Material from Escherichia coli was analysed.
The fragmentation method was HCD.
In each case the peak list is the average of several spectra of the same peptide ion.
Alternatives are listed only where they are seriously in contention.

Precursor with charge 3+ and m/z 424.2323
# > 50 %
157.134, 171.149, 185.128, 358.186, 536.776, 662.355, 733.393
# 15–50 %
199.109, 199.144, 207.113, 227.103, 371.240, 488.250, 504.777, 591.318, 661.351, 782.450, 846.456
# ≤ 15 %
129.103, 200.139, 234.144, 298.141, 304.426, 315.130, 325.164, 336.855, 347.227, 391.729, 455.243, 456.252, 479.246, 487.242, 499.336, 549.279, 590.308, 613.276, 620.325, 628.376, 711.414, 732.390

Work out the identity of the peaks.
371.240 is y3 | 499.336 is y4 | 628.376 is y5 | 846.456 is y7 | 488.250 is y8 2+ | 536.776 is y9 2+ | 358.186 is y9 3+ | 199.144 is b2 | 711.414 is y6-CH4SO | 782.450 is y7-CH4SO | 456.252 is y8-CH4SO 2+ | 479.246 is y8-H2O 2+ | 504.777 is y9-CH4SO 2+ | 171.149 is a2 | 298.141 is int. PEA

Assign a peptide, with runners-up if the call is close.
1. VVPEAM[Oxidation]EKPRV (prob. 0.99)